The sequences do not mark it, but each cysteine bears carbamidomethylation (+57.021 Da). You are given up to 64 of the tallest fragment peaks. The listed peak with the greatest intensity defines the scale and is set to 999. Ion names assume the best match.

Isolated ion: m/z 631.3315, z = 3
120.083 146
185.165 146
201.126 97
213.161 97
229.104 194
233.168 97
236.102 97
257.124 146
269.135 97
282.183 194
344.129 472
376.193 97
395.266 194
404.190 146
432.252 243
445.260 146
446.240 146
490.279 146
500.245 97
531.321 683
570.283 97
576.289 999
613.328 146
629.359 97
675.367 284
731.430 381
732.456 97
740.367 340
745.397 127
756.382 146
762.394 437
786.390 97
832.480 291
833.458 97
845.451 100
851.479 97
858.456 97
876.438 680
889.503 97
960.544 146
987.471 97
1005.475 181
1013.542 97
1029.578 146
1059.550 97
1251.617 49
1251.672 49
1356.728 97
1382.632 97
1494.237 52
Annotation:
445.26: y4+
576.29: y5+
675.37: y6+
762.39: y7+
876.44: y8+
1251.62: y11+
1382.63: y12+
740.37: y13++
213.16: b2+
756.38: b7+
1005.48: y9-H2O+
282.18: b3-H2O+
395.27: b4-H2O+
851.48: b8-H2O+
185.17: a2+
201.13: int. LS
344.13: int. PMD
120.08: Imm-F
Top candidate: VLSLPMDLFNSVMNVGR
Certainty: 99%
Modified residues: none
Formula: C83H138N22O24S2
Intensity explained: 51%
Protein's organism: Sus scrofa
Measured neutral mass: 1890.973 Da
Order not shown by the fragments: V1-L2, S3-L4, L8-F9, N14-R17

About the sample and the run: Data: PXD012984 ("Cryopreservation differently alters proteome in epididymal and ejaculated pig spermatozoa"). The sample originates from Sus scrofa domesticus. Sample details: material: spermatozoa. Protein cleavage by trypsin. Spectrometer: TripleTOF 5600.